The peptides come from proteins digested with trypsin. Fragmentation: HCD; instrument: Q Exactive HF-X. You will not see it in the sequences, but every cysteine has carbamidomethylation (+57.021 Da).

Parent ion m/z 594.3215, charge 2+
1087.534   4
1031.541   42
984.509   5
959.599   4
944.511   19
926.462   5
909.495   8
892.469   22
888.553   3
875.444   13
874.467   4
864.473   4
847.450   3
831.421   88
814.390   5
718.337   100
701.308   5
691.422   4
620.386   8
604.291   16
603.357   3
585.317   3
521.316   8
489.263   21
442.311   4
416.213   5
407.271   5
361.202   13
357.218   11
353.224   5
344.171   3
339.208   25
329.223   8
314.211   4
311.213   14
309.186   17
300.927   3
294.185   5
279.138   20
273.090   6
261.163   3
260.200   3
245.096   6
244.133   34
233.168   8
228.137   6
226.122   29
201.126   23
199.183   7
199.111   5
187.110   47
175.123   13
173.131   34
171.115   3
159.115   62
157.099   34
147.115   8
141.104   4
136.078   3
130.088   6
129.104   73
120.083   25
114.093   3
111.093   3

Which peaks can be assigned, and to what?
mz,ion
175.123,y1
361.202,y2
489.263,y3
604.291,y4
718.337,y5
831.421,y6
416.213,y6++
944.511,y7
1031.541,y8
157.099,b2
244.133,b3
357.218,b4
701.308,y5-NH3
814.390,y6-NH3
226.122,b3-H2O
339.208,b4-H2O
129.104,a2
329.223,a4
585.317,precursor-H2O++
159.115,int. VS-CO
173.131,int. SL-CO
187.110,int. VS
201.126,int. SL
228.137,int. IN
314.211,int. SLI

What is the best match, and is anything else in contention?
GVSLINDQWR
Conf.: almost certain, 99%